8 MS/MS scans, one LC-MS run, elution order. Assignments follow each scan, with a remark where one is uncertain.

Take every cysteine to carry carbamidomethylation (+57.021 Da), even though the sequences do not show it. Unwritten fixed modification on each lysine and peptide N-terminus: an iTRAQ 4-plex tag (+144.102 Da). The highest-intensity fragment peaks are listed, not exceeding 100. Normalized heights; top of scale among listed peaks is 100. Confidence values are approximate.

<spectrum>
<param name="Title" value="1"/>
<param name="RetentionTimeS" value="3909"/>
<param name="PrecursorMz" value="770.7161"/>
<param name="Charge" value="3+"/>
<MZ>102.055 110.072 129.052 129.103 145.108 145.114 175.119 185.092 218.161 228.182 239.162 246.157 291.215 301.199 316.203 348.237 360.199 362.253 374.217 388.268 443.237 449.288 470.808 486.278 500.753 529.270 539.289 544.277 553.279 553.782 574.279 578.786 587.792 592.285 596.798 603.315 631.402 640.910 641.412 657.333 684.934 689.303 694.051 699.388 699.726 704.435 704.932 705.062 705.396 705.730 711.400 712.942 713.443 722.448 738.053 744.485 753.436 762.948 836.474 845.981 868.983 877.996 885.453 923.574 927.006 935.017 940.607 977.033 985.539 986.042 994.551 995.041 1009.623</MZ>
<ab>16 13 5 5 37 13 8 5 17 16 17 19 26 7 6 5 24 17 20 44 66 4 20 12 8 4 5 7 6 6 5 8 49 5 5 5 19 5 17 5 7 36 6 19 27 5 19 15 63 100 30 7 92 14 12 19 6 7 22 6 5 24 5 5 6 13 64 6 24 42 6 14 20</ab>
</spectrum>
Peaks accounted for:
y1	291.215
y2	388.268
y4	631.402
y4^2	316.203
y5	744.485
y7	940.607
y7^2	470.808
b1	246.157
b2	360.199
y7-17	923.574
y8-98	1009.623
y9-98^2	641.412
y10-98^2	684.934
y11-98^2	713.443
b3-98	443.237
b4-98	574.279
a1	218.161
whole tag	145.108
Likeliest peptide: TNT[Phospho]MNGSKS[Phospho]PVISRPK via the M+1 peak - 0.60 / TNTMN[Deamidated]GS[Phospho]KS[Phospho]PVISRPK - 0.30
Source protein: Protein enabled homolog (Enah, Q03173)

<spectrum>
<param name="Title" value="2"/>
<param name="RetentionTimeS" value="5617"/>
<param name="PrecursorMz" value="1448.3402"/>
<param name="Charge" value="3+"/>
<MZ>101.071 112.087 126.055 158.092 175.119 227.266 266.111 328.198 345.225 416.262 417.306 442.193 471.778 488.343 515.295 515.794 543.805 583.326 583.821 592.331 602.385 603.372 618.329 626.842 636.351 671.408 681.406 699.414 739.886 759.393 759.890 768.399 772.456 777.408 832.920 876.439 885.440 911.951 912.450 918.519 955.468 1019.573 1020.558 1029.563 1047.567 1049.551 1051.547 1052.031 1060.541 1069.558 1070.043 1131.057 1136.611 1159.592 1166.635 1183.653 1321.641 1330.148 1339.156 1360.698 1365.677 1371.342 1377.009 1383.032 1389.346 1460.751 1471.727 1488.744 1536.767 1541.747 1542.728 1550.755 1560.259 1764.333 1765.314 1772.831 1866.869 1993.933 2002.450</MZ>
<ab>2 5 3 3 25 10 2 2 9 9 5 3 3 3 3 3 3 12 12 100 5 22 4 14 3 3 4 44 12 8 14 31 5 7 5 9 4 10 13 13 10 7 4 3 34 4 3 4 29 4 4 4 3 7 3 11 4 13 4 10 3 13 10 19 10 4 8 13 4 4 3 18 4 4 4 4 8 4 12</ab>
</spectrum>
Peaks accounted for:
y1	175.119
y3	345.225
y4	416.262
y7	699.414
y9^2	471.778
y10^2	515.295
y11^2	543.805
y12	1183.653
y12^2	592.331
b1	417.306
b2	488.343
b3	602.385
b6	918.519
b7	1047.567
y1-17	158.092
y3-17	328.198
y7-18	681.406
y12-17	1166.635
y12-18^2	583.326
y12-17^2	583.821
y13-98^2	626.842
y15-98^2	739.886
y16-98^2	768.399
y17-98^2	832.920
y18-98^2	876.439
y19-98^2	911.951
y20-98^2	955.468
y22-98^2	1060.541
b4-18	671.408
b5-18	772.456
a7	1019.573
QEPS internal	442.193
imm. Q	101.071
imm. R-17	112.087
y10^2+i	515.794
y19-98^2+i	912.450
Likeliest peptide: KANSTQEPSQQPASSGAS[Phospho]PLSASEGPES[Phospho]PGSSRPSVAGLR via the M+1 peak - 0.50 / KANSTQEPS[Phospho]QQPASSGASPLSASEGPES[Phospho]PGSSRPSVAGLR via the M+1 peak - 0.25 / KANSTQEPSQQPAS[Phospho]SGASPLSASEGPES[Phospho]PGSSRPSVAGLR via the M+1 peak - 0.10 / KANSTQEPSQQPASS[Phospho]GASPLSASEGPES[Phospho]PGSSRPSVAGLR via the M+1 peak - 0.10
Source protein: PDZ and LIM domain protein 5 (Pdlim5, Q8CI51)

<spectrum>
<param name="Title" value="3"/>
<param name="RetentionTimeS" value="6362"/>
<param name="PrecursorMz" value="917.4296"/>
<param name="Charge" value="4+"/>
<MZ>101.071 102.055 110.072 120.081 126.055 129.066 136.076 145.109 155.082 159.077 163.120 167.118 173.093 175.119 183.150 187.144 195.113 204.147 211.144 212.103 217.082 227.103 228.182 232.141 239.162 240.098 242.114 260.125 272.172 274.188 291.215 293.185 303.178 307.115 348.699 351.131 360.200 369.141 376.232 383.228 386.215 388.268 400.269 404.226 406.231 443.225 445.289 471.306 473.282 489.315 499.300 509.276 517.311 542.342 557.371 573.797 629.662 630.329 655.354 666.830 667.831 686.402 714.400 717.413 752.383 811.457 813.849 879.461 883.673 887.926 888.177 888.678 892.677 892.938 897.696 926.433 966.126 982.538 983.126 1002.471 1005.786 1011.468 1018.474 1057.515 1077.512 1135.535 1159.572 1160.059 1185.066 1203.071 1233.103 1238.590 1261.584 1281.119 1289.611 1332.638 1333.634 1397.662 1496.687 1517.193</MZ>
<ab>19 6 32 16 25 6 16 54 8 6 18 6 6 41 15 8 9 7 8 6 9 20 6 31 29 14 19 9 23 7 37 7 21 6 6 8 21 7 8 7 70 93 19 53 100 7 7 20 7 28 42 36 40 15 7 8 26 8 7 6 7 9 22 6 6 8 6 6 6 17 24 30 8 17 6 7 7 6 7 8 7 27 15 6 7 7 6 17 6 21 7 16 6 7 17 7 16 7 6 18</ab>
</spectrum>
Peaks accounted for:
y1	291.215
y2	388.268
y7^2	509.276
y8^2	573.797
y10^2	666.830
y14^2	879.461
y15^3	629.662
y19^2	1159.572
y20^2	1203.071
y21^2	1238.590
b1	232.141
b2	303.178
b3	404.226
b4	517.311
y1-17	274.188
b3-18	386.215
b4-18	499.300
a1	204.147
a3	376.232
a4	489.315
STA-18 internal	242.114
STA internal	260.125
imm. Q	101.071
imm. E	102.055
whole tag	145.109
Likeliest peptide: SATLS[Phospho]STESTASGMQDEVRAVGEEQRSEEPK via the M+2 peak - 0.50 / SATLSS[Phospho]TESTASGMQDEVRAVGEEQRSEEPK via the M+2 peak - 0.15 / SAT[Phospho]LSSTESTASGMQDEVRAVGEEQRSEEPK via the M+2 peak - 0.10 / other - 0.25

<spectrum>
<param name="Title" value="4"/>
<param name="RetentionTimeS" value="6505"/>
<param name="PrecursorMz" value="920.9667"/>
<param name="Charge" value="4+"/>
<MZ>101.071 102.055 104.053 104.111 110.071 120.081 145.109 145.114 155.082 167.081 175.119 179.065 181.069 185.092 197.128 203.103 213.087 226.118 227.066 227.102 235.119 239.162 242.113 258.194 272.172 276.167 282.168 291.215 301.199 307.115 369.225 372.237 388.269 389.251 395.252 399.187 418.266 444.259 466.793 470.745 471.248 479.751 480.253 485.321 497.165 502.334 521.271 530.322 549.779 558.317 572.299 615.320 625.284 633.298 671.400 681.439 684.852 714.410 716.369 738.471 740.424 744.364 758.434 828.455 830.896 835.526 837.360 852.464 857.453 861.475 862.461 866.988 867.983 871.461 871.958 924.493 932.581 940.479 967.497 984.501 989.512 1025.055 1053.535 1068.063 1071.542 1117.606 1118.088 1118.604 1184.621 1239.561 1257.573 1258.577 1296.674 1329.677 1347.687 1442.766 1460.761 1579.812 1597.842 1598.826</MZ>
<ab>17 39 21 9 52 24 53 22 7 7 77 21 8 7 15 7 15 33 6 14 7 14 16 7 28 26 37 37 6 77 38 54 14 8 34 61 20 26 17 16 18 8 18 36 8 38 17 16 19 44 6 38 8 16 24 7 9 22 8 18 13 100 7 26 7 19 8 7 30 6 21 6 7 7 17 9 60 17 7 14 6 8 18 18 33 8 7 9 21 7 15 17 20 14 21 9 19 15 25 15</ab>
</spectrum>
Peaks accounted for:
y1	175.119
y2	272.172
y3	369.225
y5	738.471
y6	835.526
y6^2	418.266
y7	932.581
y7^2	466.793
b1	258.194
b3	444.259
b5	615.320
b6	744.364
b7	857.453
y11-17	1597.842
y13-98^2	866.988
y14-98^2	924.493
y17-98^2	1068.063
y18-98^2	1117.606
b8-18	940.479
a6	716.369
imm. Q	101.071
imm. E	102.055
imm. M	104.053
whole tag	145.109
Likeliest peptide: IADGNEITTGTMVSSIDSEKQDS[Phospho]PPPKPPR via the M+1 peak - 0.80 / IADGNEITTGTMVSSIDS[Phospho]EKQDSPPPKPPR via the M+1 peak - 0.15
Source protein: Tyrosine-protein phosphatase non-receptor type 12 (Ptpn12, P35831)

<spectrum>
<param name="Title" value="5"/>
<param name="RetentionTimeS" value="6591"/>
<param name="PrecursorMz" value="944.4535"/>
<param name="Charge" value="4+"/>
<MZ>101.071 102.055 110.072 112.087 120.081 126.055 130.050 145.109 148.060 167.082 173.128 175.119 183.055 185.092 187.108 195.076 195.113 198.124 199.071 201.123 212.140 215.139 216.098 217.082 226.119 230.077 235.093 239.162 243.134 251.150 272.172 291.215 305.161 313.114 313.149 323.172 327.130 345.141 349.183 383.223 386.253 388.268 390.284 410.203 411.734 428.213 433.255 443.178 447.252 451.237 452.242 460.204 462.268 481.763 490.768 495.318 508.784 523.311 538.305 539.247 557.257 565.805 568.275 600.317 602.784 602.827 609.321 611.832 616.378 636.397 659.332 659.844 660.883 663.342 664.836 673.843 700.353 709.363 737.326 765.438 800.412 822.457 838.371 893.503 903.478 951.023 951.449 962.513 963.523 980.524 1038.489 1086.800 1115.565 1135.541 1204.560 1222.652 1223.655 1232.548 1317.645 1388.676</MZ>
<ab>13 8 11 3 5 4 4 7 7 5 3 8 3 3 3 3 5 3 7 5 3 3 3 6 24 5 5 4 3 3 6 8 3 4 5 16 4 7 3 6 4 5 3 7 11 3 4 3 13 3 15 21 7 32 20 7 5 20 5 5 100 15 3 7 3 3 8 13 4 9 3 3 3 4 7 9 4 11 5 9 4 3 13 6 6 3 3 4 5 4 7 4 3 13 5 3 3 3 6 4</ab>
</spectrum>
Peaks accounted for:
y1	148.060
y2	235.093
y4	460.204
y5	557.257
b2	386.253
b3	523.311
b4	636.397
b5	765.438
b5^2	383.223
b6	822.457
b6^2	411.734
b7	893.503
b7^2	447.252
b8	980.524
b8^2	490.768
b10	1222.652
b10^2	611.832
y1-18	130.050
y2-18	217.082
y3-18	345.141
y4-17	443.178
y5-18	539.247
b8-18	962.513
b8-18^2	481.763
b9-18^2	538.305
b10-18^2	602.827
a3	495.318
SL-28 internal	173.128
PP internal	195.113
QP-28 internal	198.124
SL internal	201.123
IE-28 internal	215.139
QS internal	216.098
QP internal	226.119
ND internal	230.077
IE internal	243.134
LH internal	251.150
PQS internal	313.149
QPP internal	323.172
PPQS internal	410.203
imm. Q	101.071
imm. E	102.055
imm. H	110.072
whole tag	145.109
b8-18+i	963.523
b10+i	1223.655
Likeliest peptide: QLHIEGASLELSDDDTESKTSDVNDTQPPQSE via the M+1 peak - 0.80 / QLHIEGASLELSDDDTESKTSDVN[Deamidated]DTQPPQSE - 0.05
Source protein: Myosin-10 (Myh10, Q61879)

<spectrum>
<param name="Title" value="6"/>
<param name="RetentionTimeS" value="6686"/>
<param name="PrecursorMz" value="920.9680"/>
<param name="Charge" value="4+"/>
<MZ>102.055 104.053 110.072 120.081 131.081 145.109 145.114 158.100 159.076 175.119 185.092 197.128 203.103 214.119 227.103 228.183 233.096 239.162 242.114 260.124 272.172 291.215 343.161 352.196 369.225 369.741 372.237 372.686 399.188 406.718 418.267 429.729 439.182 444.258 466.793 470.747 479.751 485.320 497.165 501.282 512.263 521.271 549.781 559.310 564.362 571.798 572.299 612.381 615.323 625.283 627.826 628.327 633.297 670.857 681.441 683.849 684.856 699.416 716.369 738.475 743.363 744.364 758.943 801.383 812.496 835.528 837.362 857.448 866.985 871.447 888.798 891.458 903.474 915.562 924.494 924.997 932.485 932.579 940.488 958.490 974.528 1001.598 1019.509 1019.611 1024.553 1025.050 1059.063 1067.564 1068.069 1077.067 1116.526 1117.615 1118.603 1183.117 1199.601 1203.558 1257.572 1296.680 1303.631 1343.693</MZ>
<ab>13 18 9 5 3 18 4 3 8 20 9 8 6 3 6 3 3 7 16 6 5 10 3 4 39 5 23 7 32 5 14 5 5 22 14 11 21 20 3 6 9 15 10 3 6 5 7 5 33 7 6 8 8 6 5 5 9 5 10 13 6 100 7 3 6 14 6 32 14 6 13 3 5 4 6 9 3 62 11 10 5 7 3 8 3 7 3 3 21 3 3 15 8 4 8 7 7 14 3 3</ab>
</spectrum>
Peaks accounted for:
y1	175.119
y2	272.172
y3	369.225
y5	738.475
y5^2	369.741
y6	835.528
y6^2	418.267
y7	932.579
y7^2	466.793
b3	444.258
b4	501.282
b5	615.323
b6	744.364
b7	857.448
b8	958.490
y3-17	352.196
y8-98	1001.598
y11-98^2	758.943
y13-98^2	866.985
y14-98^2	924.494
y16-98^2	1024.553
y17-98^2	1068.069
y19-98^2	1183.117
b8-18	940.488
b11-18	1199.601
a6	716.369
TG-28 internal	131.081
TG internal	159.076
TT-18 internal	185.092
TT internal	203.103
TM internal	233.096
TTG-18 internal	242.114
TTG internal	260.124
PPPK internal	564.362
imm. E	102.055
imm. M	104.053
whole tag	145.109
y14-98^2+i	924.997
y16-98^2+i	1025.050
Likeliest peptide: IADGNEITTGTMVSSIDSEKQDS[Phospho]PPPKPPR via the M+1 peak - 0.85 / IADGNEITTGTMVSSIDS[Phospho]EKQDSPPPKPPR via the M+1 peak - 0.15
Source protein: Tyrosine-protein phosphatase non-receptor type 12 (Ptpn12, P35831)

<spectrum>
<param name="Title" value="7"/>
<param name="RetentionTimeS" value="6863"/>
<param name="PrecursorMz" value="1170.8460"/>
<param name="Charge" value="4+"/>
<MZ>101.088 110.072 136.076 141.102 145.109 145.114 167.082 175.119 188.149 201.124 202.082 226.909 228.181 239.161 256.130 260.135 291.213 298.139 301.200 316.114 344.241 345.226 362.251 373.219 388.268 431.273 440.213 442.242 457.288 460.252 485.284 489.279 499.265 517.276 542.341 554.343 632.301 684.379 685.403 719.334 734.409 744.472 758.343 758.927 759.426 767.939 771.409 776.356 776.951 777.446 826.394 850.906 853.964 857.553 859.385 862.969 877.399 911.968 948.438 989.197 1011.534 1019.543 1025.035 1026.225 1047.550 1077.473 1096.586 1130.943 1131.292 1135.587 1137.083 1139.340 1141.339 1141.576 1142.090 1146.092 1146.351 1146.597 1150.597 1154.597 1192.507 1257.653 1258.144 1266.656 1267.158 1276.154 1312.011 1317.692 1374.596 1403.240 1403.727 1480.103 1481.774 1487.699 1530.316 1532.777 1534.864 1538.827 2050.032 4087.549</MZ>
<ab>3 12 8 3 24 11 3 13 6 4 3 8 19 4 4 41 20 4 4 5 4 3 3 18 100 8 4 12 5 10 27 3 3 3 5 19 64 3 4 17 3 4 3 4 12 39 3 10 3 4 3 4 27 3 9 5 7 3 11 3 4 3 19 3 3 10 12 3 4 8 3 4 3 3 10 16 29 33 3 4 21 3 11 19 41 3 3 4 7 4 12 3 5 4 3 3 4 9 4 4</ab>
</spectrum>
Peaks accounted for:
y1	291.213
y2	388.268
y6	1011.534
b1	260.135
b2	373.219
b3	460.252
b4	517.276
b5	632.301
b6	719.334
b7	776.356
b8	877.399
b9	948.438
b10	1077.473
b11	1192.507
b18^2	1025.035
y3-98	457.288
y4-98	554.343
y11-98	1534.864
y11-98^2	767.939
y13-98^2	853.964
y18-98^2	1096.586
y21-98^2	1266.656
y24-98^2	1481.774
b3-18	442.242
b4-18	499.265
b7-18	758.343
b8-18	859.385
b13-18	1374.596
b14-18	1487.699
a2	345.226
a4	489.279
LS internal	201.124
AED internal	316.114
AK internal	344.241
SAK internal	431.273
PQDV internal	440.213
imm. H	110.072
whole tag	145.109
y21-98^2+i	1267.158
Likeliest peptide: DLSGDSGTAEDLSLLSAKPQDVGTLDGDQRHEAKSPS[Phospho]PK via the M+2 peak - 0.95
Source protein: Opioid growth factor receptor (Ogfr, Q99PG2)

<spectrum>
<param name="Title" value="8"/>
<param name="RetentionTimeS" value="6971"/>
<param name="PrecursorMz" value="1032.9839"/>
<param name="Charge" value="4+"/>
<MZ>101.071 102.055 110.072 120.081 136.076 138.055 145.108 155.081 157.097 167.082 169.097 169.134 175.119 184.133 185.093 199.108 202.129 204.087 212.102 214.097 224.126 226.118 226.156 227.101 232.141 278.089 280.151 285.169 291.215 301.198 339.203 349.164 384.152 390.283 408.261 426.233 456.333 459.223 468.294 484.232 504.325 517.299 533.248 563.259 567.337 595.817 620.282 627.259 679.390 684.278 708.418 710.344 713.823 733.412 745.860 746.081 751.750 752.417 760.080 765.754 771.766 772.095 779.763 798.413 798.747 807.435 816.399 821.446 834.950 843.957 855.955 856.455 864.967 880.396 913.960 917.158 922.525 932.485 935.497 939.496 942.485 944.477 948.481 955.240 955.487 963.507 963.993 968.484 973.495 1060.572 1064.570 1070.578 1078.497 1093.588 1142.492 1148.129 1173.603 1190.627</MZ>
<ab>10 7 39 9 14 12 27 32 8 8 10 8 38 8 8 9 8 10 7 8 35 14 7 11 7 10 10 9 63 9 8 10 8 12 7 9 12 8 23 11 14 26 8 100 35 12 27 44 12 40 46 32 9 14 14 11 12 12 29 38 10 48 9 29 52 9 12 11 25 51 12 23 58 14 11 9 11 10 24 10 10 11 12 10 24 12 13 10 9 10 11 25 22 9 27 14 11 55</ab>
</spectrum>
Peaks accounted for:
y1	175.119
y4	468.294
y6	679.390
y9^2	517.299
y17^2	913.960
b1	202.129
b2	349.164
b4	627.259
b5	684.278
b7	880.396
b9	1142.492
y14-98^2	752.417
y17-98^2	864.967
b2-64	285.169
b4-64	563.259
b5-64	620.282
b7-64	816.399
b9-64	1078.497
b15-98^2	955.487
a3	484.232
PAG internal	226.118
PVFD internal	459.223
imm. F	120.081
imm. Y	136.076
whole tag	145.108
Likeliest peptide: GM[Oxidation]YDGPVFDLTTT[Phospho]PKGGT[Phospho]PAGSTRGS[Phospho]PTRPNPPVR - 0.30 / GM[Oxidation]YDGPVFDLTTT[Phospho]PKGGT[Phospho]PAGS[Phospho]TRGSPTRPNPPVR - 0.10 / GM[Oxidation]YDGPVFDLT[Phospho]TTPKGGT[Phospho]PAGSTRGS[Phospho]PTRPNPPVR - 0.10 / GM[Oxidation]YDGPVFDLTT[Phospho]TPKGGT[Phospho]PAGSTRGS[Phospho]PTRPNPPVR - 0.10 / other - 0.40

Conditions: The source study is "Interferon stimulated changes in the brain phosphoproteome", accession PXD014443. Material from Mus musculus was analysed. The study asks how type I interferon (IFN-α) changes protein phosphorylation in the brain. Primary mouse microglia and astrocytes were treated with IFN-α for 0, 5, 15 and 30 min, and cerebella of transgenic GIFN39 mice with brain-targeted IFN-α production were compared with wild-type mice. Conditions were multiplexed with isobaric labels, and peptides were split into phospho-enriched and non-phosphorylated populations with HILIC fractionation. Sample conditions: material: primary astrocytes; extract: singly phosphorylated peptides; fraction: 2. Proteins were proteolysed with trypsin. Instrument = Q Exactive.